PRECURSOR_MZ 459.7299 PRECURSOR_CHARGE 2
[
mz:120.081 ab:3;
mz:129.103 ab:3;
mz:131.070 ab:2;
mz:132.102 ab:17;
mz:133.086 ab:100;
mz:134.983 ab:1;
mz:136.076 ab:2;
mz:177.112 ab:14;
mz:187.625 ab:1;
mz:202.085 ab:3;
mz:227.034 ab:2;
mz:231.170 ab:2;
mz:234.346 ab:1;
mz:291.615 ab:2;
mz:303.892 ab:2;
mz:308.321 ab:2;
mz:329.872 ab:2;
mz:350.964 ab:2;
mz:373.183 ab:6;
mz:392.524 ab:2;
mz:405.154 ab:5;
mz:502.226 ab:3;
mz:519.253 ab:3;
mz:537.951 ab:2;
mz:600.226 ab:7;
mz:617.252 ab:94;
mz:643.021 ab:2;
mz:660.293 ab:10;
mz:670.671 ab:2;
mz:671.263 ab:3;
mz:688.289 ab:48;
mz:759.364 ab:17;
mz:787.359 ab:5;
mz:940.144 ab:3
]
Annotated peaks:
132.102  y1 +L
231.170  y2 +V
373.183  b3 +RTD
502.226  b4 +E
617.252  b5 +D
688.289  b6 +A
787.359  b7 +V
600.226  b5-17
671.263  b6-17
660.293  a6
759.364  a7
Candidate peptides: {"RTDEDAVL": "99%"}
Modified residues: none; Elemental formula: C37H63N11O16; Calculated monoisotopic mass: 917.4454 Da; Cleavages seen: 5 of 7; Protein match: RNA-binding protein FXR1 (FXR1, P51114)

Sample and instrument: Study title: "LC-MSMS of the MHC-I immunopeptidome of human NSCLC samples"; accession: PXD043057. This one is from Homo sapiens. Conditions of this sample: material: lung tumor tissue; clinical group: non-small cell lung carcinoma; extract: MHC class I immunoprecipitation (W6/32), eluted peptides. Enzyme: none (no digestion step). Instrument: orbitrap.